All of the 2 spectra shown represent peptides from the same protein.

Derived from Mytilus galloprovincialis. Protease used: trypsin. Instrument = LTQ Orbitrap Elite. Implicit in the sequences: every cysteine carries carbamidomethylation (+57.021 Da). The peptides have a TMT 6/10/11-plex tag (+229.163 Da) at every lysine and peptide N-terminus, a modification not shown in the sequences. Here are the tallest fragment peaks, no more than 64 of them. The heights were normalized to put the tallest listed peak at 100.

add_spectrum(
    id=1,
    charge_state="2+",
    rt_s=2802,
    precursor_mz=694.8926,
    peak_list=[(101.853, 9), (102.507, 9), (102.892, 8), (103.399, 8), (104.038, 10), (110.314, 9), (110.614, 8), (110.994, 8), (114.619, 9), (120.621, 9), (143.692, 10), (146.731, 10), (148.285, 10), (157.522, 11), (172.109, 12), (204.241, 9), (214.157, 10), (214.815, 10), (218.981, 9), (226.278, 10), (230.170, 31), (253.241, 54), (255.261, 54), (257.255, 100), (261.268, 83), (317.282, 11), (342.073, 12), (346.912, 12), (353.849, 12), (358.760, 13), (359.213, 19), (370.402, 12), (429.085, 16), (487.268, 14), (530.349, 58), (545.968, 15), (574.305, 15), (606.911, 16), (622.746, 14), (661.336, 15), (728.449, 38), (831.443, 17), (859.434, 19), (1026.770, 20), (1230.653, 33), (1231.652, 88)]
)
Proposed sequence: EQSSPTPGK (firm)
Fragment matches:
530.35,y3+
728.45,y5+
230.17,intact tag
859.43,b6+
359.21,b1+
831.44,a6+
574.31,b3+
661.34,b4+
487.27,b2+

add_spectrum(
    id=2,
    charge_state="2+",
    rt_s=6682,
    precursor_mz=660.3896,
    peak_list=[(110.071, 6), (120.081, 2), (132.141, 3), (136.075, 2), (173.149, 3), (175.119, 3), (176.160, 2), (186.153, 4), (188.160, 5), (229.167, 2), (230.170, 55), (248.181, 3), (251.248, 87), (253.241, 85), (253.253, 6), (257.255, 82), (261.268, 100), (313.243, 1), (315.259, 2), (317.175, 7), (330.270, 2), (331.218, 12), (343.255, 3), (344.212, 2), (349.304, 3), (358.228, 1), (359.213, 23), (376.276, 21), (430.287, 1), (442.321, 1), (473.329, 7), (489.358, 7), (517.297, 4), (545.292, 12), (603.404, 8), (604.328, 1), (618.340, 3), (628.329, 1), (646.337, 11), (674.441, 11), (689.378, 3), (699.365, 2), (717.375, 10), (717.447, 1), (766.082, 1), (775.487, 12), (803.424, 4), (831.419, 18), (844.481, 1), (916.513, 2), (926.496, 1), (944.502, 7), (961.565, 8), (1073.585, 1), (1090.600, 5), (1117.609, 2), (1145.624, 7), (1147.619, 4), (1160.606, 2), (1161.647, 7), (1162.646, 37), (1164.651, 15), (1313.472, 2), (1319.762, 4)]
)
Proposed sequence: EWTANLK (firm)
Fragment matches:
230.17,intact tag
359.21,b1+
376.28,y1+
831.42,b5+
545.29,b2+
775.49,y5+
331.22,a1+
646.34,b3+
674.44,y4+
717.38,b4+
603.40,y3+
961.57,y6+
489.36,y2+
944.50,b6+
517.30,a2+
803.42,a5+
618.34,a3+
689.38,a4+
916.51,a6+
699.37,b4-H2O+
628.33,b3-H2O+
926.50,b6-H2O+

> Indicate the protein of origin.
Translation initiation factor 4E (MGAL_10B077300, A0A8B6BYL3).

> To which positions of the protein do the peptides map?
EQSSPTPGK (208-216), EWTANLK (741-747).

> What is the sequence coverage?
A total of 16 of 903 residues (2%).